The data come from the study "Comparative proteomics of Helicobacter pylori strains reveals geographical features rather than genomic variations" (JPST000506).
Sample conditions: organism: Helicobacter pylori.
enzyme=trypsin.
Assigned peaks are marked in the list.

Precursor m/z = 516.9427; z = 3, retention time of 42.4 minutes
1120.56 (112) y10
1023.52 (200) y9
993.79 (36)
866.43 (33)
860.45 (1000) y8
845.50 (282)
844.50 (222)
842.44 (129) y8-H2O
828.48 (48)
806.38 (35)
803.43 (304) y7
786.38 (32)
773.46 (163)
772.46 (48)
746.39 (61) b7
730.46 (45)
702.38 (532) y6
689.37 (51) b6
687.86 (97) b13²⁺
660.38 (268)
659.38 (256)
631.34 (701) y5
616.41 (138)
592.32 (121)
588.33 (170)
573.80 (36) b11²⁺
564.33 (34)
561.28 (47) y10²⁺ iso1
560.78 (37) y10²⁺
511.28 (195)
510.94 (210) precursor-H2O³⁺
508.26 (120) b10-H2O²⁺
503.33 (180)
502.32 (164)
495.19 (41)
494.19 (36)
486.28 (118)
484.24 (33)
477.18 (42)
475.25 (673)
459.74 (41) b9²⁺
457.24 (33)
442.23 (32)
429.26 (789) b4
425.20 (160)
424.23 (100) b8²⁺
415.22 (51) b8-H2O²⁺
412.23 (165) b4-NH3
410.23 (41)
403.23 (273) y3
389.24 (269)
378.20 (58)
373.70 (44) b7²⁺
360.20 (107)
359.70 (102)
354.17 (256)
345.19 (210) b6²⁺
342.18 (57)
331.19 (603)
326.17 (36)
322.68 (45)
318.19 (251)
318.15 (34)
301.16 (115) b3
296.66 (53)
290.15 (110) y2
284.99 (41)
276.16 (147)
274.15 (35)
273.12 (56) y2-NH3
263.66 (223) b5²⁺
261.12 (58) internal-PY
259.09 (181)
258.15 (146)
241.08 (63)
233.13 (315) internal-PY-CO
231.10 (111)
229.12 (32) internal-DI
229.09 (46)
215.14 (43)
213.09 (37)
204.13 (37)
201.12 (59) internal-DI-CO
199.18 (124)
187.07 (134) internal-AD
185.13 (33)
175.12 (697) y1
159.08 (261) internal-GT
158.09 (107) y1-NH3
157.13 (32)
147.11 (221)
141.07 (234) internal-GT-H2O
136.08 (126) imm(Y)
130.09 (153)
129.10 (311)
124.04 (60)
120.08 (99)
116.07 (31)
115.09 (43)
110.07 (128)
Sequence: RSGKPYGTADILDR [99%]
Mods: none
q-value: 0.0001
Observed mass: 1547.806 Da
Order taken from the database: R1-G3, D10-I11
Likely interfering peptide: EEIALPSGSK [z=2] - 147.11 y1; 259.09 b2; 378.20 y4; 475.25 y5; 588.33 y6; 772.46 y8